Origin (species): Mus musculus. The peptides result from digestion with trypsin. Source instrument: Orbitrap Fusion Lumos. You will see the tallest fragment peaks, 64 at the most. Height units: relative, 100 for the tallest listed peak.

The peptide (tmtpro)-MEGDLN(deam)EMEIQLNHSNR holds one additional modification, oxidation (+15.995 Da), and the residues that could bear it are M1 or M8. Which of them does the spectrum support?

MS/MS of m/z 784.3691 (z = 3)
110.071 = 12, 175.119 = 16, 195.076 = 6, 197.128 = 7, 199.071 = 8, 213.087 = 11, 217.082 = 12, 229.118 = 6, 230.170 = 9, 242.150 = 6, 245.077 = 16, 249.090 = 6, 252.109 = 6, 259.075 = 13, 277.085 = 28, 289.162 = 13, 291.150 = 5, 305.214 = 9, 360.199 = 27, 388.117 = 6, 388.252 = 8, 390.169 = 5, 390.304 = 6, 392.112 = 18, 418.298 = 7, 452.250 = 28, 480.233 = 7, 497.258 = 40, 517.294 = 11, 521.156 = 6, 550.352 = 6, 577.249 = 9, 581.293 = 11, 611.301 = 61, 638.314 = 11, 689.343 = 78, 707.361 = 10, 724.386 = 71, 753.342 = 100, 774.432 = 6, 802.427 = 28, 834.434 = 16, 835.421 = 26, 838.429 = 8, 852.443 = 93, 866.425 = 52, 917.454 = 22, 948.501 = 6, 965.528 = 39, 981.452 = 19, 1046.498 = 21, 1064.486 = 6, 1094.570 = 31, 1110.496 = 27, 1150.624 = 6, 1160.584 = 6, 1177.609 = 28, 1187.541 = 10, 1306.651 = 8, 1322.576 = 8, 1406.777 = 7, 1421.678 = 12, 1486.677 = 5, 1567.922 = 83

The modification sits at M1, so the peptide is (tmtpro)-M(ox)EGDLN(deam)EMEIQLNHSNR. Placement on M1 fits b1 at 452.250, b4 at 753.342 and b5 at 866.425; placement on M8 does not.

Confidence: 0.99
Fragment annotation:
* 175.119 = y1
* 289.162 = y2
* 452.250 = b1
* 581.293 = b2
* 638.314 = b3
* 753.342 = b4
* 866.425 = b5
* 981.452 = b6
* 1110.496 = b7
* 517.294 = b2-64
* 689.343 = b4-64
* 802.427 = b5-64
* 917.454 = b6-64
* 1046.498 = b7-64
* 838.429 = a5
* 110.071 = imm. H
* 305.214 = cleaved tag